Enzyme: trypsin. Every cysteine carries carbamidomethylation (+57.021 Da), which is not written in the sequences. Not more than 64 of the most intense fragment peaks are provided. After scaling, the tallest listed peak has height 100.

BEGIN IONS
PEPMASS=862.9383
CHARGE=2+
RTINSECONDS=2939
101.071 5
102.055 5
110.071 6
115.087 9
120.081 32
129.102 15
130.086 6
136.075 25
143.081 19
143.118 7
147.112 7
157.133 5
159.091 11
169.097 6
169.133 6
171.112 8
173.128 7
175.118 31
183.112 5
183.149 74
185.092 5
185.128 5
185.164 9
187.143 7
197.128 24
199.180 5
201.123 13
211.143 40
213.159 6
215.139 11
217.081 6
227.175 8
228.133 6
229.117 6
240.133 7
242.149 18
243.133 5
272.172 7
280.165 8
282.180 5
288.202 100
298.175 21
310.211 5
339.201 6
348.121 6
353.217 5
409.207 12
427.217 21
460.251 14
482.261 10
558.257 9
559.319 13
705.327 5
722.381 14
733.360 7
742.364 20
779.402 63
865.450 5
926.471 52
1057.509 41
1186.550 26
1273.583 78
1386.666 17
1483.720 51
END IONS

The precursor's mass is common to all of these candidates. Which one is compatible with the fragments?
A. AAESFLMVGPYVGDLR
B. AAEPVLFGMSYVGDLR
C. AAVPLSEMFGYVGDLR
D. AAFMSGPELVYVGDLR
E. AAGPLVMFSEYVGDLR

Option C: AAVPLSEMFGYVGDLR. A count of matched b and y ions gives 6 for A, 6 for B, 16 for C, 6 for D and 6 for E.

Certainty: 99%
Marked peaks:
175.12  y1
288.20  y2
460.25  y4
559.32  y5
722.38  y6
779.40  y7
926.47  y8
1057.51  y9
1186.55  y10
1273.58  y11
1386.67  y12
1483.72  y13
742.36  y13 2+
143.08  b2
242.15  b3
339.20  b4
733.36  y13-H2O 2+
115.09  a2
143.12  internal AV-CO
169.13  internal VP-CO
171.11  internal AV
173.13  internal LS-CO
183.11  internal LS-H2O
183.15  internal PL-CO
197.13  internal VP
201.12  internal LS
211.14  internal PL
217.08  internal SE
229.12  internal DL
280.17  internal PLS-H2O
298.18  internal PLS
310.21  internal VPL
348.12  internal SEM
427.22  internal PLSE
558.26  internal PLSEM
705.33  internal PLSEMF
102.06  imm. E
120.08  imm. F
136.08  imm. Y